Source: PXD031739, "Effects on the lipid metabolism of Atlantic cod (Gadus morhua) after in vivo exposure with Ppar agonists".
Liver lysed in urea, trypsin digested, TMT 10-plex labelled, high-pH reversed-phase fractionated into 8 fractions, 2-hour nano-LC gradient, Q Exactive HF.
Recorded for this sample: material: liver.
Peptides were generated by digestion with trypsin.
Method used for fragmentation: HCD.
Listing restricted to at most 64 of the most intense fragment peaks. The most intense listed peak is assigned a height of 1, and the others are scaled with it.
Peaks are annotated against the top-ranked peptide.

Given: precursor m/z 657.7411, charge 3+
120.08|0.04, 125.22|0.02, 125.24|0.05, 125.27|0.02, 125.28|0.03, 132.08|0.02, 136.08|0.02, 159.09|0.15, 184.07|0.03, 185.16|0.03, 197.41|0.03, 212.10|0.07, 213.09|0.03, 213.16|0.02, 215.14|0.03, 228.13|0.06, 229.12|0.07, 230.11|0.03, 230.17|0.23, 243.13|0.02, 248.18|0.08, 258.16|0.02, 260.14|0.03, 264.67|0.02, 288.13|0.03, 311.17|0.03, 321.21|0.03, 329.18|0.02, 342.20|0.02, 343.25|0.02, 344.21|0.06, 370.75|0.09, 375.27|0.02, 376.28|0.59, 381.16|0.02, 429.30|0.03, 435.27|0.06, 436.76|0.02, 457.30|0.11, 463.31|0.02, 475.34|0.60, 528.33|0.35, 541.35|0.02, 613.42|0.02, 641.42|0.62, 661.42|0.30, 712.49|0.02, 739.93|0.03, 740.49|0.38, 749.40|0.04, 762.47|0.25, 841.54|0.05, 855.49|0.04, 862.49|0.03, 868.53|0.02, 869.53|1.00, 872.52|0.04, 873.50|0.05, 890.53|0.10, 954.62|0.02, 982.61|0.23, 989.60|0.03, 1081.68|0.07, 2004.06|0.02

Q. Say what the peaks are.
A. 159.09 -> immonium W; 185.16 -> int LV-CO; 212.10 -> int QT-H2O; 213.16 -> int LV; 215.14 -> int EI-CO; 228.13 -> int VQ; 229.12 -> int VE; 230.11 -> int QT; 230.17 -> whole tag; 243.13 -> int EI; 260.14 -> int TW-CO; 288.13 -> int TW; 311.17 -> int VQT-H2O; 329.18 -> int VQT; 342.20 -> int LVE; 344.21 -> b1; 376.28 -> y1; 429.30 -> a2; 436.76 -> y5-H2O++; 457.30 -> b2; 475.34 -> y2; 528.33 -> b3; 613.42 -> a4; 641.42 -> b4; 661.42 -> y3; 712.49 -> a5; 740.49 -> b5; 762.47 -> y4; 841.54 -> a6; 869.53 -> b6; 872.52 -> y5-H2O; 873.50 -> y5-NH3; 890.53 -> y5; 954.62 -> a7; 982.61 -> b7; 989.60 -> y6; 1081.68 -> b8

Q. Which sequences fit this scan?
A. [+229.1629]-NLALVEIVQTWVK[+229.1629] (almost certain)